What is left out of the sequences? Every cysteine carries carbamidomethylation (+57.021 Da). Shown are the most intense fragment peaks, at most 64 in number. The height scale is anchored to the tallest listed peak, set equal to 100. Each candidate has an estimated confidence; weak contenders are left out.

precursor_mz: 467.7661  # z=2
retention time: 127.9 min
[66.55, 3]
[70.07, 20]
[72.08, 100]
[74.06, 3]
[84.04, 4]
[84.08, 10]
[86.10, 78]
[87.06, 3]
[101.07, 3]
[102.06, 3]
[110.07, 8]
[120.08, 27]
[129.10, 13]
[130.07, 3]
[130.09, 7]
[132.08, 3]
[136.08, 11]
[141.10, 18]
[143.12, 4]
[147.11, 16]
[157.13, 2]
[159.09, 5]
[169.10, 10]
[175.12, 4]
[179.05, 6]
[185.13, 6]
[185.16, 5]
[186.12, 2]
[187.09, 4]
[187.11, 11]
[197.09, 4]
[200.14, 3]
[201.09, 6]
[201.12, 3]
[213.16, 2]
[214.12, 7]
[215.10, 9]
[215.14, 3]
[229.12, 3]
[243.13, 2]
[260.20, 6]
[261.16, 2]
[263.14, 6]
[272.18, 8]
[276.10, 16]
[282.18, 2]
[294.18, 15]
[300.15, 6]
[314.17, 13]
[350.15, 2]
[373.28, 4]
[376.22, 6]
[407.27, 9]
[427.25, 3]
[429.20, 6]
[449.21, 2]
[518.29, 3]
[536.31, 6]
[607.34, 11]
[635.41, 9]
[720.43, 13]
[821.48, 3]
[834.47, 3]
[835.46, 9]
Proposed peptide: VN(deam)LAELFK
Confidence in the match: 99%
Alternatives: nothing close
PTMs: deamidation on N2; Formula: C44H71N9O13; Mass error: +0.5 ppm; Share of listed intensity explained: 68%; Precursor neutral mass: 933.518 Da
Fragment assignments:
mz,ion
72.08,imm. V
84.04,imm. E-H2O
84.08,imm. K-NH3
86.10,imm. L/I
102.06,imm. E
120.08,imm. F
129.10,y1-H2O
130.09,y1-NH3
147.11,y1
157.13,LA-CO internal
185.13,LA internal
187.11,a2
197.09,b2-H2O
201.09,AE internal
201.12,N(deam)L-CO internal
215.10,b2
215.14,EL-CO internal
229.12,N(deam)L internal
243.13,EL internal
261.16,LF internal
294.18,y2
300.15,N(deam)LA internal
314.17,LAE internal
407.27,y3
427.25,LAEL internal
429.20,N(deam)LAE internal
518.29,y4-H2O
536.31,y4
607.34,y5
720.43,y6
835.46,y7

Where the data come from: Taxonomy: Mus musculus. Peptides were generated by digestion with trypsin. The mass spectrometer used was Q Exactive Plus, with HCD as the fragmentation method.